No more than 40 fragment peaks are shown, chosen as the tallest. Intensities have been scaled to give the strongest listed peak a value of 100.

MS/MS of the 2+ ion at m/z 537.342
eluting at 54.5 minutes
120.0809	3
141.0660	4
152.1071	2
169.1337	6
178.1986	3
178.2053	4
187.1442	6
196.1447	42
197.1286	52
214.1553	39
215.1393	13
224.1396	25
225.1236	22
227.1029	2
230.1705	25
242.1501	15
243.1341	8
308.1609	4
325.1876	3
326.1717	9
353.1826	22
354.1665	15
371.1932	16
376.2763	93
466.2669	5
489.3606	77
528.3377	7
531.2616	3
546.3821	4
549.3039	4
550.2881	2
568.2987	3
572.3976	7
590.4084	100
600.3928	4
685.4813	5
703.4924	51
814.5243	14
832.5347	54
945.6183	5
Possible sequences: {"QLELTLK[TMT6plex]": "confident"}
Modifications: a TMT 6/10/11-plex tag on K7
Chemical formula: C46[13C]4H89N10[15N]O14
Share of listed intensity explained: 87%
Backbone bonds with an ion: 6 of 6
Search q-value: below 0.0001
Residues whose order the peaks leave open: none
What each peak is:
| m/z | ion |
|---|---|
| 187.1442 | int. LT-CO |
| 197.1286 | int. LT-H2O |
| 214.1553 | a2 |
| 215.1393 | int. LT |
| 224.1396 | b2-H2O |
| 225.1236 | b2-NH3 |
| 230.1705 | intact tag |
| 242.1501 | b2 |
| 243.1341 | int. LE |
| 353.1826 | b3-H2O |
| 354.1665 | b3-NH3 |
| 371.1932 | b3 |
| 376.2763 | y1 |
| 466.2669 | b4-H2O |
| 489.3606 | y2 |
| 528.3377 | precursor-H2O++ |
| 568.2987 | b5-NH3 |
| 572.3976 | y3-H2O |
| 590.4084 | y3 |
| 685.4813 | y4-H2O |
| 703.4924 | y4 |
| 814.5243 | y5-H2O |
| 832.5347 | y5 |
| 945.6183 | y6 |

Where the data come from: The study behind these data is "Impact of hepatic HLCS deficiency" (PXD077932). Sample: Mus musculus. Study of how liver-specific loss of the biotin ligase Hlcs, which removes all biotin-dependent carboxylation, changes the liver proteome. Livers of 24 h fasted Hlcs floxed mice injected with eGFP (control) or iCre virus were pooled in one TMT 10-plex set and fractionated into 24 fractions. Recorded for this sample: run type: fraction series; material: liver; genotype: Hlcs floxed; time: 24 h fasted; tmt mix: eGFP-injected control and iCre-injected Hlcs liver knockout; fraction: 13. Cleavage enzyme: trypsin. Acquisition: HCD on Orbitrap Fusion Lumos.